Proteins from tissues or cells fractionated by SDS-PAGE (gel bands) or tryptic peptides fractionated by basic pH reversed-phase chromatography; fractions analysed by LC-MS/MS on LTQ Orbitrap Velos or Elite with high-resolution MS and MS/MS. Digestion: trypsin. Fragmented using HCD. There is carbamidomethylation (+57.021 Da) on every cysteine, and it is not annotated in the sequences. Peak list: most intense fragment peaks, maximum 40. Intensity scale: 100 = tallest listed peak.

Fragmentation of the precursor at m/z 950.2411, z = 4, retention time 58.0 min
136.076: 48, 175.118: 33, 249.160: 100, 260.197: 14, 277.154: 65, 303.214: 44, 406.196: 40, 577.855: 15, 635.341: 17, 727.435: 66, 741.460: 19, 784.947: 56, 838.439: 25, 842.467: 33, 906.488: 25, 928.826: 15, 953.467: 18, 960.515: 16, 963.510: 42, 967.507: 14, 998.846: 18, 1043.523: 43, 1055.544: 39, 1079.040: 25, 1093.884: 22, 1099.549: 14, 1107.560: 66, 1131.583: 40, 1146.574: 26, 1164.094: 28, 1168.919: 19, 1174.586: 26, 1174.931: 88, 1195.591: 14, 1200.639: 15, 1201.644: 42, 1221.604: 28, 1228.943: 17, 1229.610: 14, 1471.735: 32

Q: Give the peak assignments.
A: 175.118 -> y1 +R | 303.214 -> y2 +K | 741.460 -> y6 | 577.855 -> y10++ | 727.435 -> y12++ +WI | 784.947 -> y13++ +D | 842.467 -> y14++ +D | 906.488 -> y15++ +Q | 963.510 -> y16++ +N | 1043.523 -> y17++ +C | 1079.040 -> y18++ +A | 1107.560 -> y19++ +G | 1164.094 -> y20++ +L | 1221.604 -> y21++ +D | 998.846 -> y26+++ | 1055.544 -> y28+++ +GL | 1093.884 -> y29+++ +D | 1131.583 -> y30+++ +L | 1174.586 -> y31+++ +E | 1228.943 -> y32+++ +Y | 277.154 -> b2 +LY | 406.196 -> b3 +E | 960.515 -> b8 | 1146.574 -> b10 +EG | 1471.735 -> b13 +PID | 249.160 -> a2 | 136.076 -> imm. Y

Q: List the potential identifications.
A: LYELDGLREGPIDLGACNQDDWISAVRPVIEKR
Confidence: high, 99%
Other contenders: nothing close

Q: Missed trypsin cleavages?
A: Yes: after R8 and K32 (2 in all).